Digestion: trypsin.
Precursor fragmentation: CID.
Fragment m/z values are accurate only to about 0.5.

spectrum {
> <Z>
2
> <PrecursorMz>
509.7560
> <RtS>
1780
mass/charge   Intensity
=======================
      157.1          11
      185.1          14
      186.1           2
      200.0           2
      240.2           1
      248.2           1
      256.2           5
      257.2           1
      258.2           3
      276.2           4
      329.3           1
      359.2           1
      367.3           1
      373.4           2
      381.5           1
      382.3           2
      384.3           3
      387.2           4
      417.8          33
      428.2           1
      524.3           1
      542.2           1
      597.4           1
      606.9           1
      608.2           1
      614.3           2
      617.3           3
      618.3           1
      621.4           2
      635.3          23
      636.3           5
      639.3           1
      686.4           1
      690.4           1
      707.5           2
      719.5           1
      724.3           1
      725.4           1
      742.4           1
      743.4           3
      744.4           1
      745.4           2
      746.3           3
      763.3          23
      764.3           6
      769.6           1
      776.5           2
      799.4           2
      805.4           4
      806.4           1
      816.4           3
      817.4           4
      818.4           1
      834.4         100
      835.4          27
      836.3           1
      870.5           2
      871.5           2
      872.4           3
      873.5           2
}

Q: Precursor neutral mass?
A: Evaluating 2 × (m/z − 1.00728) gives 1017.497 Da.

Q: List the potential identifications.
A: AIAQETEEK, probability 99%

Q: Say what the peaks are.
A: 276.2 y_2 +EK, 635.3 y_5 +ETE, 763.3 y_6 +Q, 382.3 y_6 2+, 834.4 y_7 +A, 417.8 y_7 2+, 185.1 b_2 +AI, 256.2 b_3 +A, 384.3 b_4 +Q, 743.4 b_7 +ETE, 872.4 b_8 +E, 258.2 y_2-H2O, 387.2 y_3-H2O, 617.3 y_5-H2O, 746.3 y_6-NH3, 816.4 y_7-H2O, 817.4 y_7-NH3, 157.1 a_2, 636.3 y_5 isotope, 744.4 b_7 isotope, 764.3 y_6 isotope, 818.4 y_7-NH3 isotope, 835.4 y_7 isotope, 873.5 b_8 isotope

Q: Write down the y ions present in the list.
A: y2, y5, y6 and y7.

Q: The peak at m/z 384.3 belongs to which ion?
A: You are looking at b_4 at m/z 384.3, which corresponds to the first 4 residues (AIAQ), charge 1+.